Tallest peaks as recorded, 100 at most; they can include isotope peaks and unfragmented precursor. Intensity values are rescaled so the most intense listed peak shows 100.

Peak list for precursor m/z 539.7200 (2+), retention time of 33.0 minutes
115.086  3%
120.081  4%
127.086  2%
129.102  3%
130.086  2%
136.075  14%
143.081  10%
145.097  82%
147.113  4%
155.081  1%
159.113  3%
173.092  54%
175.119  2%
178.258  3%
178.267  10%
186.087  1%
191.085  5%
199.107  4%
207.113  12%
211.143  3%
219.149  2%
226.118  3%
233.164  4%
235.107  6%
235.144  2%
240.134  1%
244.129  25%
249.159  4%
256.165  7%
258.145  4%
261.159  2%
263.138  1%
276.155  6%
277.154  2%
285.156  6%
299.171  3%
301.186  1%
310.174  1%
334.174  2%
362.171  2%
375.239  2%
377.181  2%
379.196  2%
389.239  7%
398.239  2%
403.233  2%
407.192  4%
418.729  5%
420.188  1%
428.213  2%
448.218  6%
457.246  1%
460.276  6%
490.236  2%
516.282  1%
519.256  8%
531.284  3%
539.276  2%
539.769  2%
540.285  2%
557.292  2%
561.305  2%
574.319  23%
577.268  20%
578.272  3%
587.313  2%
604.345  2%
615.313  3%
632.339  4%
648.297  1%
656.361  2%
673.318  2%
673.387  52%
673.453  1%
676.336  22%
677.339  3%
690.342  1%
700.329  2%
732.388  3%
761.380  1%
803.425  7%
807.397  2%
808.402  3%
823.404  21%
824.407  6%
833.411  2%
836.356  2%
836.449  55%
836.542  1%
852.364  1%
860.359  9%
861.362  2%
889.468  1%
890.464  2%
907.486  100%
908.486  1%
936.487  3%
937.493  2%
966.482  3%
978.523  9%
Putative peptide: SMC[+57.0215]ENFYK, highly likely
Mods: carbamidomethylation on C3; Formula: C46H67N11O15S2; Calculated monoisotopic mass: 1077.4260 Da; Cleavages seen: 5 of 7; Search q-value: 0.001; From protein: Synaptojanin-1 (SYNJ1, A0A096NBU6); Order not fixed by the main ion series: S1-M2, E4-N5
Ion assignments:
120.081 immonium F
129.102 y1-H2O
130.086 y1-NH3
136.075 immonium Y
147.113 y1
191.085 a2
310.174 y2
457.246 y3
700.329 y5
860.359 y6
861.362 y6 iso1
Probably mixed in: TAAYVNAIEK, 2+, precursor 540.29. Ions: b2 173.092, b3 244.129, y2 276.155, y3 389.239, b4 407.192, y4 460.276, y5 574.319, y6 673.387, y7 836.449, y8 907.486, y9 978.523

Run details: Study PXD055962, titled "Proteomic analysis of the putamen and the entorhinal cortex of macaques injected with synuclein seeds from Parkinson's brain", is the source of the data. Baboons were injected in the striatum with small or large alpha-synuclein proteopathic seeds purified from Parkinson's disease brains to study prion-like spreading in primates. Proteomics of the putamen (local) and entorhinal cortex (distant) was performed to assess temporal and spatial responses to seed injection. The sample: organism: Papio (baboon). Digested with trypsin. Which instrument and fragmentation? Orbitrap Fusion Lumos and HCD.